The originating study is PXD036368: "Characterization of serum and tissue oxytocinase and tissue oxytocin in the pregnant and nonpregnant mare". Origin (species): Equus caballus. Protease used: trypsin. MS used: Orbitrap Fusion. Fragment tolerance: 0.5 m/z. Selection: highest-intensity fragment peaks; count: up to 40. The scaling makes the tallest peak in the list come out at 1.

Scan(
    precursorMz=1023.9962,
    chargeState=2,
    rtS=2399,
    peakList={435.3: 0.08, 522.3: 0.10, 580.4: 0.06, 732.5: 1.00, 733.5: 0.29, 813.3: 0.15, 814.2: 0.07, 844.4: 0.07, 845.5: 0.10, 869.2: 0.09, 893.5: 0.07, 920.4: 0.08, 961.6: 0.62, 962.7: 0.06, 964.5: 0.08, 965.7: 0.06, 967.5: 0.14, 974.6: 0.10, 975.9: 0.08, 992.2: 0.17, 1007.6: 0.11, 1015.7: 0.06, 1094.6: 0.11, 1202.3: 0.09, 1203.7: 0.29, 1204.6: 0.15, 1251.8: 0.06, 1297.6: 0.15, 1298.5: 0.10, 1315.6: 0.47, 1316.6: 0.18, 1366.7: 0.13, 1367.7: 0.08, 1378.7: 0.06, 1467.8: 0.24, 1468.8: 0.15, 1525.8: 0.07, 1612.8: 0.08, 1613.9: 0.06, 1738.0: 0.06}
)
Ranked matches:
#1 YM(+15.99)IGVTYGGDEIPLSPYR - firm, 99%
Mods: oxidation on M2
Chemical formula: C93H139N21O29S
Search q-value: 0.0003
From protein: Filamin B (FLNB, A0A5F5PVA4)
Residues: 1619-1636
Protein's organism: Equus caballus
Precursor neutral mass: 2045.978 Da
Explained peaks: 732.5 = y6, 1315.6 = b12, 1203.7 = y11, 733.5 = y6 13C, 1467.8 = y13, 1316.6 = b12 13C, 1468.8 = y13 13C, 1204.6 = y11 13C, 1297.6 = b12-H2O, 1366.7 = y12, 1298.5 = b12-H2O 13C, 974.6 = y8, 522.3 = y4, 845.5 = y7, 869.2 = y16^2+, 1367.7 = y12 13C, 1612.8 = b15, 435.3 = y3, 844.4 = b7, 1525.8 = b14, 580.4 = b5, 1613.9 = b15 13C